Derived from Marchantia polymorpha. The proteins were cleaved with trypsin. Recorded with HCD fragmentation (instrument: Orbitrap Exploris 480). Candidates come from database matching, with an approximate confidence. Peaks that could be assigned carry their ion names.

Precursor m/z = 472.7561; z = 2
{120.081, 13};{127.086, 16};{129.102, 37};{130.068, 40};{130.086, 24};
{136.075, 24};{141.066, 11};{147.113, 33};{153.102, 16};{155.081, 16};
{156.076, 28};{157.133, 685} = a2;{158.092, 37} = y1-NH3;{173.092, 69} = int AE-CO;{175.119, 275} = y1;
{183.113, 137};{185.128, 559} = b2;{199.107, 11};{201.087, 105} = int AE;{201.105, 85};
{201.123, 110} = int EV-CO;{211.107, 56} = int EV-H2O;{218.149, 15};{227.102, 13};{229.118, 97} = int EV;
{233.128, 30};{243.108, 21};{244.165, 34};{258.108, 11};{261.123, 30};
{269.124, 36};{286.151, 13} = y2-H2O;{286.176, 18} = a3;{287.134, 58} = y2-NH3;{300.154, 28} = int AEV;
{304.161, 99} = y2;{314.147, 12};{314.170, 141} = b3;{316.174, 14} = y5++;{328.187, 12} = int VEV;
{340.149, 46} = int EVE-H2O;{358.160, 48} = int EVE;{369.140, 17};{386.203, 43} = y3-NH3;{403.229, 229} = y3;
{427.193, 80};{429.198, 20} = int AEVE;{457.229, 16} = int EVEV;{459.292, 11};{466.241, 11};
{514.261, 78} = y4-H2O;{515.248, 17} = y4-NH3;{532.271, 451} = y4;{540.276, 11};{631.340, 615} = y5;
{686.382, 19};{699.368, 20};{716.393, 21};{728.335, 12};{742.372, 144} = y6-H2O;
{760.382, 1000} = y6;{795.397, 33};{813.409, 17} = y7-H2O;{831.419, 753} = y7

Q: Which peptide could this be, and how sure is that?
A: LAEVEVER (0.99)